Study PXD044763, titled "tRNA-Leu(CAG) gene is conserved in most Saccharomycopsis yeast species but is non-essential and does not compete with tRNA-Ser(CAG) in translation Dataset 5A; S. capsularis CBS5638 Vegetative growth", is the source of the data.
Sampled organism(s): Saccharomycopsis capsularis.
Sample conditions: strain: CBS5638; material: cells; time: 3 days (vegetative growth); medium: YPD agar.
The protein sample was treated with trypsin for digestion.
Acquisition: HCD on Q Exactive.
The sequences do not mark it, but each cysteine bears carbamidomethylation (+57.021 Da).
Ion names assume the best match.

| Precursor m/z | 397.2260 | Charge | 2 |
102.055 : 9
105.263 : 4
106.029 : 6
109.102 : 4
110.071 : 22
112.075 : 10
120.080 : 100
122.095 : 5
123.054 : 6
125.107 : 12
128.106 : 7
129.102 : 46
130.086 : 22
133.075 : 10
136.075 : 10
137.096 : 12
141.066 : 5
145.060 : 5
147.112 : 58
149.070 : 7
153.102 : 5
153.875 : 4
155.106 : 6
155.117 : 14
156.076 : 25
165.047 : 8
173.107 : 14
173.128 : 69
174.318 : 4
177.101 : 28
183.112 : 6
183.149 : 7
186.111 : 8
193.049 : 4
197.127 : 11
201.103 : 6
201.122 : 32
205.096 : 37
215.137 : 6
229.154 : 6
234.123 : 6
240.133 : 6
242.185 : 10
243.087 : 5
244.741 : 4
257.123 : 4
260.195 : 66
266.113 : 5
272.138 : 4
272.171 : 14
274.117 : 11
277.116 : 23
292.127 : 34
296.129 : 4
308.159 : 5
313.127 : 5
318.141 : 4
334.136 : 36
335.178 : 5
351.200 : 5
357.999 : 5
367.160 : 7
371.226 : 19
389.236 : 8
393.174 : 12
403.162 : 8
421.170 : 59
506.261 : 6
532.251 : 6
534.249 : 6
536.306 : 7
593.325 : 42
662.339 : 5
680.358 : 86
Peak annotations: y1 +K 147.112, y2 +I 260.195, y3 +E 389.236, y4 +F 536.306, y5 +G 593.325, y6 +S 680.358, b2 +LS 201.122, b5 +GFE 534.249, y1-H2O 129.102, y1-NH3 130.086, y2-H2O 242.185, y3-H2O 371.226, b2-H2O 183.112, b3-H2O 240.133, a2 173.128, a5 506.261, int SG 145.060, int GF-CO 177.101, int GF 205.096, int SGF-H2O 274.117, int FE 277.116, int SGF 292.127, int GFE 334.136, int SGFE 421.170, E immonium 102.055, F immonium 120.080
Top hit: LSGFEIK [0.99]
Modifications: none
Formula: C37H60N8O11
Theoretical neutral mass: 792.4382 Da
Precursor error: -0.9 ppm
Intensity explained: 70%
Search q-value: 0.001
Source protein: Homoserine dehydrogenase (DASC09_036520, A0AAV5QNE3)